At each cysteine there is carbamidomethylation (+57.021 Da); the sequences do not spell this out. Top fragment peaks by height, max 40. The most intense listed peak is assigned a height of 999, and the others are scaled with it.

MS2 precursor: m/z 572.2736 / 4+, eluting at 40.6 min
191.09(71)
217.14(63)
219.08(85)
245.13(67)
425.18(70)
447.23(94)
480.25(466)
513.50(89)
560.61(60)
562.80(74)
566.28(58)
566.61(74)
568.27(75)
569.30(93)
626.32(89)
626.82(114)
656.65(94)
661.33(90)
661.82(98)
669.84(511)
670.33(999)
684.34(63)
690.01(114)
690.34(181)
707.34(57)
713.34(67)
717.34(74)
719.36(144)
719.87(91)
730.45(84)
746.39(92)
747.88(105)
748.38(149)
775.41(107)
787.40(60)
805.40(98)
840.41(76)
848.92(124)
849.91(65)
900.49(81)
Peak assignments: 717.34 (y6), 569.30 (y10++), 626.82 (y11++), 670.33 (y12++), 447.23 (y12+++), 719.87 (y13++), 480.25 (y13+++), 748.38 (y14++), 805.40 (y15++), 848.92 (y16++), 566.28 (y16+++), 690.01 (y20+++), 219.08 (b2), 661.33 (y12-H2O++), 661.82 (y12-NH3++), 840.41 (y16-NH3++), 191.09 (a2), 690.34 (y20+++ M+1)
Top hit: MSTNGVSNGVSN[+0.9840]GLHLHSNGFR (highly likely, 85%)
Explained intensity: 58%
Backbone bonds with an ion: 9 of 21
Protein match: WD and tetratricopeptide repeats protein 1 (WDTC1, Q8N5D0)
Residues: 323-344
Residues whose order the peaks leave open: M1-S2, T3-V6, G13-L16, H17-R22

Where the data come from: The biological source of the sample is Homo sapiens. enzyme=trypsin. Precursors were fragmented using HCD.